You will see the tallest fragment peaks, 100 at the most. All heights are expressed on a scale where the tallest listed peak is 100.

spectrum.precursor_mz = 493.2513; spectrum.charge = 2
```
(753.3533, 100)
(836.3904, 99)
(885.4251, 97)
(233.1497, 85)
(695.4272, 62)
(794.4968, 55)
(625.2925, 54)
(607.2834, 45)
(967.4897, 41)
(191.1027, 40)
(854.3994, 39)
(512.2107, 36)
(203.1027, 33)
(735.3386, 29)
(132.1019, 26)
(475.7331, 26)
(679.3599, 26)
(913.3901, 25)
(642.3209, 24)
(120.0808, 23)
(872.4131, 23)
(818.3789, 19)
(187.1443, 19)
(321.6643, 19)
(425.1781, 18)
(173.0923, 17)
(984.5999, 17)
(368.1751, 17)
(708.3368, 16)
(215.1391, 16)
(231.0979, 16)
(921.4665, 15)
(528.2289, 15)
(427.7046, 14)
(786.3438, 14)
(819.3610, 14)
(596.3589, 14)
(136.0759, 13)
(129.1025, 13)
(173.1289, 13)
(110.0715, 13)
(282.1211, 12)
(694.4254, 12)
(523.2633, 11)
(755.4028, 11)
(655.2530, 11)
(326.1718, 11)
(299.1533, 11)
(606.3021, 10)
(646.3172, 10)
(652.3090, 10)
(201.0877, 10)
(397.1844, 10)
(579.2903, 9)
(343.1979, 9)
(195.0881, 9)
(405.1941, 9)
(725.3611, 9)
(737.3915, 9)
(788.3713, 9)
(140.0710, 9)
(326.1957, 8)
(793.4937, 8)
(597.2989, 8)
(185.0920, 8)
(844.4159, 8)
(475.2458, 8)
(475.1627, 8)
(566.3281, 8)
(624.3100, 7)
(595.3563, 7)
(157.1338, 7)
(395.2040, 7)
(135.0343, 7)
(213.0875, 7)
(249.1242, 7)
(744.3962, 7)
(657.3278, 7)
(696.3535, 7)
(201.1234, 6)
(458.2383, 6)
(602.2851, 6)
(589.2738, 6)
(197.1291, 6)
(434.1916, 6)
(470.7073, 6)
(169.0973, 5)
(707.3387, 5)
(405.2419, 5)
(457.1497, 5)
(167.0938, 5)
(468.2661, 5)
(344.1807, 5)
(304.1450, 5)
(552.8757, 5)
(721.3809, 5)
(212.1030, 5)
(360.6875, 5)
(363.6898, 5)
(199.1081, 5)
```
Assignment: TEGHSIQTI
ID confidence: 0.99
Molecular formula: C41H68N12O16
Calculated mass: 984.4876 Da
Error: +0.4 ppm
Explained intensity: 42%
Cleavages seen: 6 of 8
Source protein: Mothers against decapentaplegic homolog 4 (SMAD4, Q13485)
Protein's organism: Homo sapiens
Measured neutral mass: 984.488 Da
Peak annotations: H immonium (110.0715), y(1) (132.1019), a(2) (203.1027), b(2)-H2O (213.0875), y(2)-H2O (215.1391), b(2) (231.0979), y(2) (233.1497), int. GHS (282.1211), b(6)-H2O^2+ (304.1450), y(3)-H2O (343.1979), y(3)-NH3 (344.1807), b(7)-H2O^2+ (368.1751), int. GHSI (395.2040), a(4) (397.1844), b(4) (425.1781), b(8)^2+ (427.7046), b(5) (512.2107), a(6) (597.2989), b(6)-H2O (607.2834), b(6) (625.2925), a(7) (725.3611), b(7)-H2O (735.3386), y(7)-H2O (737.3915), b(7) (753.3533), y(7) (755.4028), b(8)-H2O (836.3904), b(8) (854.3994)

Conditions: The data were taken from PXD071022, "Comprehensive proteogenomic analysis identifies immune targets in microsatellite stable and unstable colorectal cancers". The material is from Homo sapiens. Sample details: material: primary tumor tissue (large intestine); clinical group: mucinous adenocarcinoma; extract: HLA class I peptides (W6/32 immunoprecipitation). Undigested sample; no protease applied. Data acquired on Orbitrap Ascend.